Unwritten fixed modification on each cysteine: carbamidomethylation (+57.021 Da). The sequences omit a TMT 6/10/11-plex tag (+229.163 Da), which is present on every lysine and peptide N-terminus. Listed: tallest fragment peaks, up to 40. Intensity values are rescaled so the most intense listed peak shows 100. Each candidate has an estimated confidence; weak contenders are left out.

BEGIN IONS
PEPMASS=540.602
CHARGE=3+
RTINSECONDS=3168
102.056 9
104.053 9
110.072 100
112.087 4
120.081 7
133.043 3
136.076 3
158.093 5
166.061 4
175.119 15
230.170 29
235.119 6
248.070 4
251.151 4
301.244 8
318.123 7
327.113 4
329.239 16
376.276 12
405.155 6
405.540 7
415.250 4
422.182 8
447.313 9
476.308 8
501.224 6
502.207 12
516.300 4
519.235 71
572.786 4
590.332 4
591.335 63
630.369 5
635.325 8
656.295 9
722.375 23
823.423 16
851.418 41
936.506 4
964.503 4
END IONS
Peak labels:
| m/z | ion |
|---|---|
| 175.119 | y1 +R |
| 422.182 | y3 +SC |
| 519.235 | y4 +P |
| 656.295 | y5 +H |
| 329.239 | b1 +V |
| 476.308 | b2 +F |
| 591.335 | b3 +D |
| 722.375 | b4 +M |
| 851.418 | b5 +E |
| 964.503 | b6 +L |
| 158.093 | y1-NH3 |
| 318.123 | y2-NH3 |
| 405.155 | y3-NH3 |
| 501.224 | y4-H2O |
| 502.207 | y4-NH3 |
| 301.244 | a1 |
| 823.423 | a5 |
| 936.506 | a6 |
| 235.119 | int. HP |
| 248.070 | int. SC |
| 251.151 | int. LH |
| 102.056 | imm. E |
| 104.053 | imm. M |
| 110.072 | imm. H |
| 112.087 | imm. R-NH3 |
| 120.081 | imm. F |
| 133.043 | imm. C(cam) |
| 230.170 | cleaved tag |
Interpretation: VFDMELHPSCR
Posterior probability: 0.99
Modified residues: only the fixed ones
Molecular formula: C67[13C]4H111N18[15N]O20S2
Monoisotopic mass: 1618.7799 Da
Explained intensity: 88%
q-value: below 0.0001
Observed mass: 1618.784 Da

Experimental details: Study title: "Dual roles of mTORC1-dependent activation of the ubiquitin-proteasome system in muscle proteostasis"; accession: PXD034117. The sample was taken from Mus musculus. Experimental condition: material: skeletal muscle. Proteolytic enzyme: trypsin. MS instrument: Q Exactive HF.